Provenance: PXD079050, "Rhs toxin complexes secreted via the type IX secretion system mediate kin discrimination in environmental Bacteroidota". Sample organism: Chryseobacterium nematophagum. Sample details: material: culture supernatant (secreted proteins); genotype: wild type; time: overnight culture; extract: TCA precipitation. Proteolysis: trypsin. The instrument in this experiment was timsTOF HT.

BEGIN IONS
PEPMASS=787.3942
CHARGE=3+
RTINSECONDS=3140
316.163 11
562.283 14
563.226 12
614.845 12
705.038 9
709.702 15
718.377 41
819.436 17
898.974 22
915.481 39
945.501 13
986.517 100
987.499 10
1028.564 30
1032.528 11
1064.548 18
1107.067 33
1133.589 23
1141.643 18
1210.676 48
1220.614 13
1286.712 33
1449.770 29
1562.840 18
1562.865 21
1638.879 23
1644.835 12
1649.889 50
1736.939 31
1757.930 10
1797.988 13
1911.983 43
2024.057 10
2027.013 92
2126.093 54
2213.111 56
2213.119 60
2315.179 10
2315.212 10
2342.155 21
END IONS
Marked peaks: 1286.712 [y11] | 1449.770 [y12 +Y] | 1562.865 [y13 +L] | 1649.889 [y14 +S] | 898.974 [y15++ +F] | 1911.983 [y16 +D] | 2027.013 [y17 +D] | 2126.093 [y18 +V] | 2213.111 [y19 +S] | 1107.067 [y19++] | 316.163 [b3-H2O]
Candidates: {"FSVDDFSLYPNPAKNELYLK": "very likely"}
Chemical formula: C111H162N24O33; Cleavages seen: 9 of 19; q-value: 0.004; Organism: Chryseobacterium nematophagum; Neutral mass: 2359.161 Da; Order taken from the database: P10-K20